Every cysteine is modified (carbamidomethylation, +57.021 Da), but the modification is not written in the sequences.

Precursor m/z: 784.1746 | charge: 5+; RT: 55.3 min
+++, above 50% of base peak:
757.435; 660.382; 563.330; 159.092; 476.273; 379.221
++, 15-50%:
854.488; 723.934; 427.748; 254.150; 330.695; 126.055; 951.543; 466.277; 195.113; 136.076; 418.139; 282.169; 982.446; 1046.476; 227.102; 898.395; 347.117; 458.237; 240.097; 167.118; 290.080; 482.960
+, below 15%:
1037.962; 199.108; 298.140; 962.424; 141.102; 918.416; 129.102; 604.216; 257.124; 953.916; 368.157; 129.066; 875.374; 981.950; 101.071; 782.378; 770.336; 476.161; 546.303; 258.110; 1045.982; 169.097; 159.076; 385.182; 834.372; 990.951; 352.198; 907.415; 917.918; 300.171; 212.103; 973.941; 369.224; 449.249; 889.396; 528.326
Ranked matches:
* GTIWCEQPAPSSSHQHQHQQQQQQQPPPPPPPPR isolated at M+1: highly likely, 85%
Chemical formula: C169H251N55O52S
Monoisotopic mass: 3914.8408 Da
Matched intensity: 70%
Bond coverage: 10 of 33
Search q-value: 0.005
Protein match: Testis specific basic protein (Tsbp1, Q3V0M8)
Assigned peaks: {"101.071": "imm(Q)", "141.102": "int. PA-CO", "159.076": "b(2)", "159.092": "imm(W)", "167.118": "int. PP-CO", "169.097": "int. PA", "195.113": "int. PP", "240.097": "int. EQ-H2O", "254.150": "b(3)-H2O", "257.124": "int. QQ", "258.110": "int. EQ", "282.169": "y(5)^2", "290.080": "int. CE", "300.171": "int. IW", "330.695": "y(6)^2", "347.117": "int. WC", "352.198": "y(3)-NH3", "369.224": "y(3)", "379.221": "y(7)^2", "385.182": "int. QQQ", "418.139": "int. CEQ", "427.748": "y(8)^2", "449.249": "y(4)-NH3", "458.237": "b(4)", "466.277": "y(4)", "476.161": "int. WCE", "476.273": "y(9)^2", "546.303": "y(5)-NH3", "563.330": "y(5)", "604.216": "int. WCEQ", "660.382": "y(6)", "757.435": "y(7)", "854.488": "y(8)", "875.374": "b(7)", "951.543": "y(9)"}

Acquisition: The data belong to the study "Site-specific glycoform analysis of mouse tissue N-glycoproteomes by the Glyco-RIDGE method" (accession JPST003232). Sample source (organism): Mus musculus. Tissue proteins digested, glycopeptides enriched and desialylated (sialidase), optionally fractionated on ODS; analysed on monolithic column nanoLC with LTQ Orbitrap Velos, data-dependent HCD. Recorded for this sample: material: testis. The peptides come from proteins digested with trypsin. Measurements were performed with LTQ Orbitrap Velos as the instrument.